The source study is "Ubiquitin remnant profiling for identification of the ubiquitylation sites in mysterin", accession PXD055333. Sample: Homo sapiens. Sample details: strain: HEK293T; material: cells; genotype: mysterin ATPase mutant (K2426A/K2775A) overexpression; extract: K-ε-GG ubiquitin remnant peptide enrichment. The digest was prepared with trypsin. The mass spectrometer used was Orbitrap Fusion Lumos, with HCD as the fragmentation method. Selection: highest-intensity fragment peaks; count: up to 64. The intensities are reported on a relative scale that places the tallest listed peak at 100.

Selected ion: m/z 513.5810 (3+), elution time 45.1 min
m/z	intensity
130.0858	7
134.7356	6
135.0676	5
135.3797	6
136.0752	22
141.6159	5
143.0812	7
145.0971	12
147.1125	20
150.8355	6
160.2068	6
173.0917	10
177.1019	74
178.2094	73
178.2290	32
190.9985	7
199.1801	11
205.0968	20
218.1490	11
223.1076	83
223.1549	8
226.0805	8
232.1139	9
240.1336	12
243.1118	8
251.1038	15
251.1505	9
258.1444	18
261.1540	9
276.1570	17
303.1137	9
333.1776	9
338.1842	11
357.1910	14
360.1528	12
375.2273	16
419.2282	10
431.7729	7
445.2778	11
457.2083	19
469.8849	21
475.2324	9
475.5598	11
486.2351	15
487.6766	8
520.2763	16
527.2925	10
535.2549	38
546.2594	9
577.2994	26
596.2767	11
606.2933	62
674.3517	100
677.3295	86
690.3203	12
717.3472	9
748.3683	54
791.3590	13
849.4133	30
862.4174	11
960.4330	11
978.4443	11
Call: GFNK(gg)ETAAAC(cam)VEK
Confidence: 99%
Modified residues: a diglycine remnant of ubiquitin on K4 and carbamidomethylation on C10; Chemical formula: C64H103N19O23S; Theoretical neutral mass: 1537.7195 Da; Mass error: +1.1 ppm; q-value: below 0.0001; Precursor neutral mass: 1537.721 Da; Order not fixed by the main ion series: G1-F2, N3-K4
Identified fragments:
147.1125: y1
276.1570: y2
375.2273: y3
535.2549: y4
606.2933: y5
677.3295: y6
748.3683: y7
849.4133: y8
978.4443: y9
205.0968: b2
690.3203: b5
791.3590: b6
862.4174: b7
130.0858: y1-NH3
258.1444: y2-H2O
960.4330: y9-H2O
177.1019: a2
143.0812: AA internal
145.0971: TA-CO internal
173.0917: TA internal
303.1137: AAC(cam) internal
357.1910: NK(gg) internal